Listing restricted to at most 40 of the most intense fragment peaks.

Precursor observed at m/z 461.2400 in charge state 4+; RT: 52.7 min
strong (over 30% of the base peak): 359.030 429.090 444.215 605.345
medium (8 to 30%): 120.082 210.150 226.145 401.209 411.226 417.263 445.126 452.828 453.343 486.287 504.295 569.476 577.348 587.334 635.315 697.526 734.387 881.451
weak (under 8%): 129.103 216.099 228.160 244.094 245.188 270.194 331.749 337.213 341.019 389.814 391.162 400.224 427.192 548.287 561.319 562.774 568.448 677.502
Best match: RIFSTLNEFVSHYTK
P(correct): 90%
Bonds covered: 10 of 14 | Protein's organism: Homo sapiens | Precursor neutral mass: 1840.931 Da
Explained peaks:
- 411.23: y3
- 548.29: y4
- 635.32: y5
- 734.39: y6
- 881.45: y7
- 562.77: y9++
- 270.19: b2
- 417.26: b3
- 504.30: b4
- 605.35: b5
- 129.10: y1-H2O
- 486.29: b4-H2O
- 587.33: b5-H2O
- 577.35: a5
- 391.16: int(NEF)
- 120.08: immonium F

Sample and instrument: Origin (species): Homo sapiens. The digesting enzyme was trypsin. Peptides were fragmented with HCD.